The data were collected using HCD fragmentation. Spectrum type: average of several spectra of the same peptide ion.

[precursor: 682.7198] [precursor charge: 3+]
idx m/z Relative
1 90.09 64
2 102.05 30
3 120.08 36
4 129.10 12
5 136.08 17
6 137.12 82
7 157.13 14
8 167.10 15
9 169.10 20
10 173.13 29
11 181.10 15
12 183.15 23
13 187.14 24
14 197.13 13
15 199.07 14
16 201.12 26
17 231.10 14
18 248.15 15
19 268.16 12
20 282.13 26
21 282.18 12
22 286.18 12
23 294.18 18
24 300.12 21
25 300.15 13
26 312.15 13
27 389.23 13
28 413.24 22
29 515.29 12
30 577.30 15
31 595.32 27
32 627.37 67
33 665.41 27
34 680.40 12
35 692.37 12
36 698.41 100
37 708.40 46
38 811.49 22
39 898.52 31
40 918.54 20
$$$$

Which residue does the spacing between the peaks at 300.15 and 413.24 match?
The gap is 113.09, which matches leucine or isoleucine (L/I), residue mass 113.08.

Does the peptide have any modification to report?
Yes; a heavy SILAC label on K4 and a heavy SILAC label on R18.

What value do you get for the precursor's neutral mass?
In daltons, 2045.138, from (m/z − 1.00728) × 3.

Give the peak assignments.
y6 698.41, y5 627.37, b6 708.40, y8 898.52, immonium E 102.05, a2 173.13, b5 595.32, b2 201.12, y3 413.24, y7 811.49, b8 918.54, b5-H2O 577.30, internal-TE 231.10, y2 300.15, b3-H2O 312.15, y6-H2O 680.40, internal-ALT-H2O 268.16, internal-ALT 286.18

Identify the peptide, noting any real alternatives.
LSEK[+8.0142]ELPLTESLALTIDR[+10.0083]
Reliability: firm, 99%

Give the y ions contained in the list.
y2, y3, y5, y6, y7 and y8.